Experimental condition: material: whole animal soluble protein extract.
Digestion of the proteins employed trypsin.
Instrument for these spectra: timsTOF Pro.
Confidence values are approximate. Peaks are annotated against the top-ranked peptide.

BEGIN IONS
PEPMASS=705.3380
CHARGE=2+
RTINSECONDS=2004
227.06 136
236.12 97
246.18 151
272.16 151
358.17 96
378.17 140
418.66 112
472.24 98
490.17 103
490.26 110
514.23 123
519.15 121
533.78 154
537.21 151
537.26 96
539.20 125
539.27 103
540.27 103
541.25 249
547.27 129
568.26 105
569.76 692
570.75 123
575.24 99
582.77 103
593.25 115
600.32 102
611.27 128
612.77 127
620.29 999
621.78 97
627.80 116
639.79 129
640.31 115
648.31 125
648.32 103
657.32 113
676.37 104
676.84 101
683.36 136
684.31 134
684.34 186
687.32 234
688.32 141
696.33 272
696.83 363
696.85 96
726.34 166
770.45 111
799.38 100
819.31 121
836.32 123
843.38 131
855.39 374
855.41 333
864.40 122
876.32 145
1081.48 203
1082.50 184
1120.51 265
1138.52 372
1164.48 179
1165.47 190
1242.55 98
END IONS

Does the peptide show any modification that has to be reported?
No modifications to list.

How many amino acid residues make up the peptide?
The peptide is 14 residues long.

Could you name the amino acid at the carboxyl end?
Lysine (K).

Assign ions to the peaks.
246.18 (y2); 272.16 (b3); 472.24 (y4-18); 490.26 (y4); 537.26 (b6-18); 541.25 (y10^2+); 547.27 (y5); 569.76 (y11^2+); 611.27 (y12-18^2+); 620.29 (y12^2+); 676.84 (y13^2+); 684.34 (y6); 696.33 (precursor-18^2+); 696.83 (precursor-17^2+); 726.34 (b8); 855.39 (y8); 1081.48 (y10); 1120.51 (y11-18); 1138.52 (y11); 1164.48 (b12)

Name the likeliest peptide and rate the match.
1. GLTGPEGNHGEDVK (confidence 99%)

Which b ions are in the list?
b3, b8 and b12.